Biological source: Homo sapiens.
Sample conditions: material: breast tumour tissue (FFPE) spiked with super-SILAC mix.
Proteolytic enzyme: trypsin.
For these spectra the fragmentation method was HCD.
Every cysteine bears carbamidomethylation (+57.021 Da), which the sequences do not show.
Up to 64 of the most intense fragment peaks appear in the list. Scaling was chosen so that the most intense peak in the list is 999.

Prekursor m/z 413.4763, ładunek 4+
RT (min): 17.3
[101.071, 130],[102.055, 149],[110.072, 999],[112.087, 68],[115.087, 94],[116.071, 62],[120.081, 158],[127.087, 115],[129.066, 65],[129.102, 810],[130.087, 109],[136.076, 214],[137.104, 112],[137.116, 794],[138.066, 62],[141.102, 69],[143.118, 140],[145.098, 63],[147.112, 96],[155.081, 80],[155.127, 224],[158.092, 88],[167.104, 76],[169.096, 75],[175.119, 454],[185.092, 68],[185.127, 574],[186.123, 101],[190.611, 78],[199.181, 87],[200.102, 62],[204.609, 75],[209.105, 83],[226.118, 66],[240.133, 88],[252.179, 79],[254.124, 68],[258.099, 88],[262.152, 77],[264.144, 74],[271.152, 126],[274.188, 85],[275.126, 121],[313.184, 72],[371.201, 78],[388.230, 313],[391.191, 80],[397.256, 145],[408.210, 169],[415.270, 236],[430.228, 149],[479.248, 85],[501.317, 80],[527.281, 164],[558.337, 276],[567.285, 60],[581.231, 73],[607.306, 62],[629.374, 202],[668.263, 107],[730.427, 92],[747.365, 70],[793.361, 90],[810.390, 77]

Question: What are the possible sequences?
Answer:
* NRHAQGEKTAGINVR (99%)

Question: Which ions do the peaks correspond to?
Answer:
- 110.072: imm H
- 175.119: y1
- 388.230: y3
- 558.337: y5
- 629.374: y6
- 408.210: b3
- 430.228: EKTA internal
- 102.055: imm E
- 101.071: imm Q
- 271.152: b2
- 730.427: y7
- 158.092: y1-NH3
- 479.248: b4
- 274.188: y2
- 501.317: y4
- 371.201: y3-NH3
- 204.609: b3^2
- 112.087: imm R-NH3
- 254.124: b2-NH3
- 607.306: b5
- 567.285: b11-NH3^2

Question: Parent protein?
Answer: T-complex protein 1 subunit delta (CCT4, P50991), residues 482 to 496.

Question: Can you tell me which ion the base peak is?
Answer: The identity of the m/z 110.072 peak is imm H: the immonium ion of histidine.

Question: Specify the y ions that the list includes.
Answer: y1, y2, y3, y4, y5, y6 and y7.

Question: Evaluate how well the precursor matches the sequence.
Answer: +3.1 ppm, based on a calculated m/z of 413.4750.